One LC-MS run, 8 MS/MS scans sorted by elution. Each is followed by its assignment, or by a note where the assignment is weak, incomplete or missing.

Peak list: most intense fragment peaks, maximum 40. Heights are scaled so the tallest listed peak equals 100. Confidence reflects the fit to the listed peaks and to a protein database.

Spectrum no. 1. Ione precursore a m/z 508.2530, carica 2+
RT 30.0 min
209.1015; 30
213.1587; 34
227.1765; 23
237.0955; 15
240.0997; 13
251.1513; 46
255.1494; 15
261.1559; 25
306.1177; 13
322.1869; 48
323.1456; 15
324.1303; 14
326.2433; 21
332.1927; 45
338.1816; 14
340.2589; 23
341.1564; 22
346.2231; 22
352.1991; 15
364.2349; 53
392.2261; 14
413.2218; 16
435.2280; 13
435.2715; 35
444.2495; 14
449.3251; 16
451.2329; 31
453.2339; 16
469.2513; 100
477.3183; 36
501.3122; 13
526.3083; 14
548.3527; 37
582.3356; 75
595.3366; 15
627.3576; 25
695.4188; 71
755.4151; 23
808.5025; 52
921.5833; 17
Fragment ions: 413.22 is y3+ +HTR, 526.31 is y4+ +L, 627.36 is y5+ +T, 755.42 is y6+ +Q, 255.15 is y4-NH3++
Putative peptide: MEQTLHTR 0.80

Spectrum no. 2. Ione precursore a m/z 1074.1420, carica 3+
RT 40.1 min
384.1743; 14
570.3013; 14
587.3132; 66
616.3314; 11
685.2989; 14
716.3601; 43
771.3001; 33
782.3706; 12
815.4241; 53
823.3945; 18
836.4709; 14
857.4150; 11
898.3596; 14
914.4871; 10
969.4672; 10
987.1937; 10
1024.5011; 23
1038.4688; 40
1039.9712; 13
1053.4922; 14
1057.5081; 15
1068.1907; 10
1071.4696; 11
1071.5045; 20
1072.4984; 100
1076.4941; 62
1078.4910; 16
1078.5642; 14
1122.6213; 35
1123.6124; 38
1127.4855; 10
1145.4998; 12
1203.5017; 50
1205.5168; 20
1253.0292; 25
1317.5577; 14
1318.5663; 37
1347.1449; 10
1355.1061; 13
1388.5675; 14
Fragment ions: 587.31 is y5+, 716.36 is y6+ +E, 815.42 is y7+ +V, 914.49 is y8+ +V, 1038.47 is y19++, 384.17 is b3+ +[Delta:H(2)C(2)]-VEE, 771.30 is b6+ +EEE, 1145.50 is b10+, 1388.57 is b12+ +NE, 1203.50 is b22++, 1253.03 is b23++ +V, 1317.56 is b24++ +E, 1127.49 is b10-H2O+
Putative peptide: [Delta:H(2)C(2)]-VEEEEESSTVNEGDDKSGETEVVEPSEVR 0.30

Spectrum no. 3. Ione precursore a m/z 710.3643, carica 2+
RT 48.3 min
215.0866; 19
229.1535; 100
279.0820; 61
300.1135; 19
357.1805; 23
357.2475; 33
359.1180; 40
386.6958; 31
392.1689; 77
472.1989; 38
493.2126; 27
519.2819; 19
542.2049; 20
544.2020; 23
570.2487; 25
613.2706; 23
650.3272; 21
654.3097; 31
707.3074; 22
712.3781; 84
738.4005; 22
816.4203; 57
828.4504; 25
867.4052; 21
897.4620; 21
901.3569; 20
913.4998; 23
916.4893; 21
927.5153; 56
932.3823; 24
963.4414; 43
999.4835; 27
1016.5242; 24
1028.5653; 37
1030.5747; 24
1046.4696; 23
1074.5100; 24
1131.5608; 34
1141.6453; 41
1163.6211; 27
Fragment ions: 229.15 is y2+ +PL, 357.25 is y3+ +K, 828.45 is y7+, 927.52 is y8+ +V, 1028.57 is y9+ +T, 1141.65 is y10+ +L, 279.08 is b2+ +M[Oxidation]M, 392.17 is b3+ +L, 493.21 is b4+ +T, 707.31 is b6+ +VD, 215.09 is b2-CH4SO+, 932.38 is b8-H2O+, 999.48 is b9-CH4SO+, 1046.47 is b9-NH3+, 359.12 is int. DEN, 472.20 is int. DENL
Putative peptide: M[Oxidation]MLTVDENLKPL 0.55; or MM[Oxidation]LTVDENLKPL 0.40
The doubt is over which residue is modified.
From protein: 26S proteasome non-ATPase regulatory subunit 2 homolog A (RPN1A, Q9SIV2) | Organism: Arabidopsis thaliana

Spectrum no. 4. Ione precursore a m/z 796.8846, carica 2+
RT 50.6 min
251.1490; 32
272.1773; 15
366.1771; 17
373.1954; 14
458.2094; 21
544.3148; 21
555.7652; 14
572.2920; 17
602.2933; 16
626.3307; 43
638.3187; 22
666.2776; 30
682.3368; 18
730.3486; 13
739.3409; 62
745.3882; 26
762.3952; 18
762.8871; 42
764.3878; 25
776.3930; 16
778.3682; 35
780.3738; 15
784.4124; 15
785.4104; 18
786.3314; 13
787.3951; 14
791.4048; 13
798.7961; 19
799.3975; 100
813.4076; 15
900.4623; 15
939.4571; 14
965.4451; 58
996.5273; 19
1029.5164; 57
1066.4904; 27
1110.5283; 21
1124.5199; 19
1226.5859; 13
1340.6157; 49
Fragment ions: 666.28 is y6+, 965.45 is y8+ +WL, 1340.62 is y11+ +DFL, 739.34 is y12++ +H, 251.15 is b2+ +IH, 366.18 is b3+ +D, 626.33 is b5+ +FL, 996.53 is b8+ +WLA
Putative peptide: IHDFLWLAEDGM[Oxidation]K via the M+2 peak 0.99
PTMs: oxidation on M12 | Calculated monoisotopic mass: 1589.7548 Da | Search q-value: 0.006

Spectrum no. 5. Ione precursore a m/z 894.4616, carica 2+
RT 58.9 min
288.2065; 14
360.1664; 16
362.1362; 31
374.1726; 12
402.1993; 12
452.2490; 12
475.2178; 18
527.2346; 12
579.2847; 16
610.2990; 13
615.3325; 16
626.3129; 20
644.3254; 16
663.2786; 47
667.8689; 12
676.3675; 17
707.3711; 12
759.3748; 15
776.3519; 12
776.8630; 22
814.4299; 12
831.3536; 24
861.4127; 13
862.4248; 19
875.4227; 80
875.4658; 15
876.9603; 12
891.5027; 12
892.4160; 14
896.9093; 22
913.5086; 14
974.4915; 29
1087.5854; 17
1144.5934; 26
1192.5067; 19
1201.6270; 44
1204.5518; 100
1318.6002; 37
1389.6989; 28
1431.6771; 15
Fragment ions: 360.17 is y3+ +FGH, 663.28 is y6+ +SES, 776.35 is y7+ +L, 875.42 is y8+ +V, 974.49 is y9+ +V, 1087.59 is y10+ +L, 1144.59 is y11+ +G, 1201.63 is y12+ +G, 1389.70 is y14+ +ST, 644.33 is b7+, 814.43 is b9+ +GL, 913.51 is b10+ +V, 626.31 is b7-H2O+
Putative peptide: VAVESTGGLVVLSESFGH 0.99
PTMs: none | Calculated monoisotopic mass: 1786.9101 Da | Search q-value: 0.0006 | Cleavage: one end was not made by the enzyme

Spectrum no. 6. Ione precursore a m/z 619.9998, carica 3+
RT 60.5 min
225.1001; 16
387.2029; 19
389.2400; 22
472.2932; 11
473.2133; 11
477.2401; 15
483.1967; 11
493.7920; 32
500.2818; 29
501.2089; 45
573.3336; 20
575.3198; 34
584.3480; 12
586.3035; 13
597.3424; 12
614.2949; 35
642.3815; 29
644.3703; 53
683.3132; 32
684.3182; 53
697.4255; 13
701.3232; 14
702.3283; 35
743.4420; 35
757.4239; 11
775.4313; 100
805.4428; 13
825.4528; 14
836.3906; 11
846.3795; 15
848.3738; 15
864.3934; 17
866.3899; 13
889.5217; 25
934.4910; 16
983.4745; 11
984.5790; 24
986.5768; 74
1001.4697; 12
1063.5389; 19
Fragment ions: 573.33 is y5+, 644.37 is y6+ +A, 743.44 is y7+ +V, 984.58 is y9+ +QL, 1001.47 is b9+
Putative peptide: QLLNSGMEQLVATVTPR via the M+1 peak 0.90
PTMs: none | Calculated monoisotopic mass: 1855.9826 Da | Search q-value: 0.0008

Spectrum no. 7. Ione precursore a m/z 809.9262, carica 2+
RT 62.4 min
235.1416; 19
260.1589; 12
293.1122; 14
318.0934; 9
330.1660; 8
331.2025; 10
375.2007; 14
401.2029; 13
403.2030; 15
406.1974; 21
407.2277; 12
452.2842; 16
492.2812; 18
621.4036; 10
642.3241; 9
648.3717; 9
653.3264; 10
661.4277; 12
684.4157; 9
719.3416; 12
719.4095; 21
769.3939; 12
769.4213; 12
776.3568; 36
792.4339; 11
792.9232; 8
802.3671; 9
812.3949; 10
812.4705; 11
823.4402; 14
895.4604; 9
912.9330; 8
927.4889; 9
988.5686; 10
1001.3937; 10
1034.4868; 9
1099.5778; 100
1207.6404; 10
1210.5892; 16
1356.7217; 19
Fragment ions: 331.20 is y3+ +PSK, 719.34 is y6+ +SWD, 776.36 is y7+ +G, 1099.58 is y10+ +PLI, 1356.72 is y13+ +GSL, 235.14 is a2+
Putative peptide: VYGSLPLIGSWDPSK 0.85
PTMs: none | Calculated monoisotopic mass: 1617.8403 Da | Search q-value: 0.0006 | Cleavage: one end was not made by the enzyme

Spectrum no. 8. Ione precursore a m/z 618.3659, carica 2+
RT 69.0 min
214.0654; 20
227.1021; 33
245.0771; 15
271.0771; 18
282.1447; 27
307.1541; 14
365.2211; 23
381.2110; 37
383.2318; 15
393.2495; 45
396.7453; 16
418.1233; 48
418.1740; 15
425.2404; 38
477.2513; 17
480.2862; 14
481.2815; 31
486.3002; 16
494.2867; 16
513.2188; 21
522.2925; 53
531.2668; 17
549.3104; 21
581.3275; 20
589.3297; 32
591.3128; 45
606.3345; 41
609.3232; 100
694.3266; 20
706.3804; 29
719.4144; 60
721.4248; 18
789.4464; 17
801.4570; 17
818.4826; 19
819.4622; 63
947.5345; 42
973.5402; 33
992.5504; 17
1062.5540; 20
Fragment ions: 282.14 is b3+ +SPP, 381.21 is b4+ +V, 480.29 is b5+ +V, 609.32 is b6+ +E, 706.38 is b7+ +P, 819.46 is b8+ +I, 591.31 is b6-H2O+, 801.46 is b8-H2O+, 973.54 is b10-H2O+, 581.33 is a6+, 383.23 is int. PIAT, 393.25 is int. PPVV, 425.24 is int. PVVE, 522.29 is int. PPVVE
Putative peptide: SPPVVEPIATLL 0.99
PTMs: none | Calculated monoisotopic mass: 1234.7173 Da | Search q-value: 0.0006 | Cleavage: one end was not made by the enzyme

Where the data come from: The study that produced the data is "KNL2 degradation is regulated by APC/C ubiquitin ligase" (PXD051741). This one is from Arabidopsis thaliana. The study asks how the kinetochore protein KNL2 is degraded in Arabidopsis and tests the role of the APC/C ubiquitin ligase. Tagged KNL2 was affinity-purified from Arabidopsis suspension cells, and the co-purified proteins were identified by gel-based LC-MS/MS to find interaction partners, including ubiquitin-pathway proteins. Conditions of this sample: extract: IgG bead affinity purification, in-gel tryptic digest. The digest was prepared with trypsin. Spectra from maXis.